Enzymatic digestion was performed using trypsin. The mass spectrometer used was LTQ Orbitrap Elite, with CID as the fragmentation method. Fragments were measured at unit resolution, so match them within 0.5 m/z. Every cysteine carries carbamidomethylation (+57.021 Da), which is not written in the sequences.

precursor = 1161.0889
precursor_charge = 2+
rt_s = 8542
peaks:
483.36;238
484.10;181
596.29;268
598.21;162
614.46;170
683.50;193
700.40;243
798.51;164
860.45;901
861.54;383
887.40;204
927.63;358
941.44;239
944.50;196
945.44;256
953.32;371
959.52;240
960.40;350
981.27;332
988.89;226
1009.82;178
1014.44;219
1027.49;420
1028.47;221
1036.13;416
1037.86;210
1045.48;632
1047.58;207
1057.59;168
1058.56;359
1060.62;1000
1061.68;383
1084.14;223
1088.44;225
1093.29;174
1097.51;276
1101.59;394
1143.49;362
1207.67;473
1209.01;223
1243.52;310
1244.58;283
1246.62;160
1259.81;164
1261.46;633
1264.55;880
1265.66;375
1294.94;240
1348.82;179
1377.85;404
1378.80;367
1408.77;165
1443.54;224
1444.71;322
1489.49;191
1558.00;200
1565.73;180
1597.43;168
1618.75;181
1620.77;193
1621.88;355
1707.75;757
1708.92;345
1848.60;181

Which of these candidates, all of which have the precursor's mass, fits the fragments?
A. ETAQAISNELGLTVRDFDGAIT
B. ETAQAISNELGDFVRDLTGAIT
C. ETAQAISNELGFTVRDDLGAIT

C, which is ETAQAISNELGFTVRDDLGAIT.

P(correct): 0.99
Ion assignments:
- b5-H2O, 483.36
- b5-NH3, 484.10
- b6-H2O, 596.29
- b6, 614.46
- b7-H2O, 683.50
- b8-NH3, 798.51
- y8, 860.45
- y8 iso1, 861.54
- y9-H2O, 941.44
- b9, 944.50
- y9, 959.52
- b18++, 981.27
- b10, 1057.59
- y10, 1060.62
- y10 iso1, 1061.68
- b11-NH3, 1097.51
- b21++, 1101.59
- y11, 1207.67
- b12-H2O, 1243.52
- y12-H2O, 1246.62
- b12, 1261.46
- y12, 1264.55
- y12 iso1, 1265.66
- y13, 1377.85
- y13 iso1, 1378.80
- y15, 1620.77
- y16, 1707.75
- y16 iso1, 1708.92